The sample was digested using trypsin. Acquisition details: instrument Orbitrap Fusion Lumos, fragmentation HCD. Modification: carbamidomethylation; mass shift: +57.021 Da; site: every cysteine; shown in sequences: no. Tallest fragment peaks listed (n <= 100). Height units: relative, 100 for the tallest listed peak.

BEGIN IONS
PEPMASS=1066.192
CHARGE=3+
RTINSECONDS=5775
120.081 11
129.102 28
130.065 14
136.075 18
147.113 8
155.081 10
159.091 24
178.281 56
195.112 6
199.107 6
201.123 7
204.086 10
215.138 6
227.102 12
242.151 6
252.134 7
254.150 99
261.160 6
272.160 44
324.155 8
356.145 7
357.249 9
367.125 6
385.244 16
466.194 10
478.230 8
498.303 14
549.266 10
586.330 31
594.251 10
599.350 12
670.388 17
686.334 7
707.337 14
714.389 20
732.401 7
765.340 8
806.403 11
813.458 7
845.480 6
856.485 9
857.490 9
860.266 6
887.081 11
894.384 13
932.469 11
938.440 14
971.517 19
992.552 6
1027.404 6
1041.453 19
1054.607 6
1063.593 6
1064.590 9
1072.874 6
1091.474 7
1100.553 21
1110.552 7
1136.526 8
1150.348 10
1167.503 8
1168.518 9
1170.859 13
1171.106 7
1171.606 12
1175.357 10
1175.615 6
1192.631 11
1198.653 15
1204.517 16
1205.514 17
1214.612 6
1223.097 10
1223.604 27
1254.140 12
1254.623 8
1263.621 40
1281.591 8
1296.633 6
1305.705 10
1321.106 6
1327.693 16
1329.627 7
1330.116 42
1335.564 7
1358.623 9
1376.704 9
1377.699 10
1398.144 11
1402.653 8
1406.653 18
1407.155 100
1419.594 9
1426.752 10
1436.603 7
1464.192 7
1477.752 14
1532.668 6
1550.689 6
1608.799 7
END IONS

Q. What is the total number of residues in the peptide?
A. 29 residues in total.

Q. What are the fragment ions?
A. 120.081 Imm-F, 129.102 y1-H2O, 136.075 Imm-Y, 147.113 y1, 252.134 PGP internal, 254.150 b3-H2O, 272.160 b3, 324.155 PPE internal, 357.249 a4, 385.244 b4, 478.230 PGPPE internal, 498.303 y4, 549.266 PGPPEA internal, 599.350 y5, 670.388 y6, 856.485 y8, 857.490 y8 iso1, 971.517 y9, 1100.553 y10, 1263.621 y11, 1321.106 y23-NH3++, 1329.627 y23++, 1376.704 y12, 1377.699 y12 iso1, 1398.144 y25-NH3++, 1406.653 y25++, 1477.752 y13, 1608.799 y14

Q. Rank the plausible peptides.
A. ASLLPGPPEASEEFYMTIYEDSVATHLTK
Posterior probability: 0.90

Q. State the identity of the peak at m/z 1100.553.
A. Peak m/z 1100.553 -> y10: the last 10 residues (EDSVATHLTK), charge 1+.

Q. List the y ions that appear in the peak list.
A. y1, y4, y5, y6, y8, y9, y10, y11, y12, y13, y14, y23 and y25.

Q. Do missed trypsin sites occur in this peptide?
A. Missed cleavages: none.

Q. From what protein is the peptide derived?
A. Diacylglycerol kinase eta (DGKH, Q86XP1), residues 470 to 498.